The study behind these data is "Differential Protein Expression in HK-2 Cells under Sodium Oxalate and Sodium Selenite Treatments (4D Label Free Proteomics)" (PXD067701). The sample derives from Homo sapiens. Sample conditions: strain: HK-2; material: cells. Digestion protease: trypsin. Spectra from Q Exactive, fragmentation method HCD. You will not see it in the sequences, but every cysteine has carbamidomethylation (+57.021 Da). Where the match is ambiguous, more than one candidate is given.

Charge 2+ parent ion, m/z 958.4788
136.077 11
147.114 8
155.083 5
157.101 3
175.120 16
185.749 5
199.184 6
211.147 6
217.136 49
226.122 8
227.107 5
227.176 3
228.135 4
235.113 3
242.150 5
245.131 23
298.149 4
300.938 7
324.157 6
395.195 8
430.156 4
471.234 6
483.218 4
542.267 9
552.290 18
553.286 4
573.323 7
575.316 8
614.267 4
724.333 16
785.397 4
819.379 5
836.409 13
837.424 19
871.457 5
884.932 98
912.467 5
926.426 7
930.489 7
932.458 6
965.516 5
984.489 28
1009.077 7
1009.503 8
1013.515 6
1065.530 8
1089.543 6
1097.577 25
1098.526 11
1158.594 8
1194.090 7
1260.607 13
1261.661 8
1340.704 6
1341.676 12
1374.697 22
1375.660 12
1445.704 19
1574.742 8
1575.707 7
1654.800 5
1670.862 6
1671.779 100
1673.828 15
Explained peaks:
175.120	y1 +R
552.290	y4 +YVD
724.333	y6 +GD
837.424	y7 +L
984.489	y8 +F
1097.577	y9 +L
1260.607	y10 +Y
1374.697	y11 +N
1445.704	y12 +A
1574.742	y13 +E
1671.779	y14 +P
836.409	y14++
884.932	y15++ +P
245.131	b2 +FP
471.234	b4 +PE
542.267	b5 +A
819.379	b7 +NY
932.458	b8 +L
1654.800	y14-NH3
217.136	a2
227.107	internal PE
324.157	internal PPE
395.195	internal PPEA
136.077	Y immonium
Potential peptides:
1. FPPEANYLFLGDYVDR - almost certain
PTMs: none
Elemental formula: C91H126N20O26
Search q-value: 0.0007